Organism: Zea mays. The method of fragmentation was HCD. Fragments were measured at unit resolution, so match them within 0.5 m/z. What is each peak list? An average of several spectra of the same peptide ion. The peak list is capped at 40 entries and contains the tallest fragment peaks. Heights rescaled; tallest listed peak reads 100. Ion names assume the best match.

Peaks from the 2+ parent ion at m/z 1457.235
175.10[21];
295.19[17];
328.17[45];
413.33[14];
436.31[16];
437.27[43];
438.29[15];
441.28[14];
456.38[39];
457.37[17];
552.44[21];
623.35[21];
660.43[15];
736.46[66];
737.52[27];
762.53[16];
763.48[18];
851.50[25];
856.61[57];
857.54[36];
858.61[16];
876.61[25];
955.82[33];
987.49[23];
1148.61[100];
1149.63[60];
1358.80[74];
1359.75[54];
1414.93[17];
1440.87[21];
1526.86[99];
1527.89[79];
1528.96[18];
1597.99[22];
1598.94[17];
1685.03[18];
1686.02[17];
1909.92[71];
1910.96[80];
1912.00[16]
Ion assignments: 175.10 is y1+ | 328.17 is b3+ | 413.33 is a4+ | 437.27 is y3+ | 438.29 is y3+ isotope | 441.28 is b4+ | 552.44 is y4+ | 623.35 is y5+ | 736.46 is y6+ | 737.52 is y6+ isotope | 851.50 is y7+ | 876.61 is b8+ | 955.82 is y19++ | 987.49 is b10-NH3+ | 1148.61 is y10+ | 1149.63 is y10+ isotope | 1358.80 is y12+ | 1359.75 is y12+ isotope | 1526.86 is y14+ | 1527.89 is y14+ isotope | 1597.99 is y15+ | 1598.94 is y15+ isotope | 1685.03 is y16+ | 1686.02 is y16+ isotope | 1909.92 is y19+ | 1910.96 is y19+ isotope
Interpretation: LDVLYSNAGAPGASAPAPLPSLDLADFDR
Confidence: 99%
Monoisotopic mass: 2912.4556 Da; Residues whose order the peaks leave open: L1-V3, Y5-A8, G9-A10, P11-A13, P16-A17, P18-L19, P20-L22, F27-D28